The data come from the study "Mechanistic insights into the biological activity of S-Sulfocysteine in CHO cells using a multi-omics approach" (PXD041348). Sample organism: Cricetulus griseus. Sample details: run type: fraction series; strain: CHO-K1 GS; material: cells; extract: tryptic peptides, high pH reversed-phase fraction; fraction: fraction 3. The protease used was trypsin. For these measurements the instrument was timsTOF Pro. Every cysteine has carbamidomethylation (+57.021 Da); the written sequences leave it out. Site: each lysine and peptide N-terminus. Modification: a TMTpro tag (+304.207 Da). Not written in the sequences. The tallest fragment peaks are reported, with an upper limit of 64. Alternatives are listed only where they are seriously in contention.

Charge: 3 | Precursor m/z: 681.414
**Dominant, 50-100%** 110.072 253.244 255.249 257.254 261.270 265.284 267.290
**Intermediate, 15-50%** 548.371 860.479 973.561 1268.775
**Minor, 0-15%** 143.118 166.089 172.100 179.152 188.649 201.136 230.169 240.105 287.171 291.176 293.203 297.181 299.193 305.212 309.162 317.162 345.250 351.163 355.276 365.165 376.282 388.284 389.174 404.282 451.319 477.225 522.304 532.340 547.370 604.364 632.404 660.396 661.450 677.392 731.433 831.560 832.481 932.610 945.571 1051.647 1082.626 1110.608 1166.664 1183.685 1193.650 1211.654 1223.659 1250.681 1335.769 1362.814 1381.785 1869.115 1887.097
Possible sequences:
#1 VQQAELHTGILPK, probability 99%
PTMs: only the fixed ones | Matched intensity: 31% | Bonds covered: 11 of 12 | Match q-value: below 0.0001 | Observed mass: 2041.220 Da | Stretches of unproven order: G9-I10
Assignments:
* 110.072 = imm. H
* 305.212 = cleaved tag
* 376.282 = a1
* 404.282 = b1
* 451.319 = y1
* 532.340 = b2
* 548.371 = y2
* 632.404 = a3
* 660.396 = b3
* 661.450 = y3
* 731.433 = b4
* 831.560 = y5
* 832.481 = a5
* 860.479 = b5
* 932.610 = y6
* 945.571 = a6
* 973.561 = b6
* 1051.647 = y7-H2O
* 1082.626 = a7
* 1110.608 = b7
* 1193.650 = b8-H2O
* 1211.654 = b8
* 1250.681 = b9-H2O
* 1381.785 = b10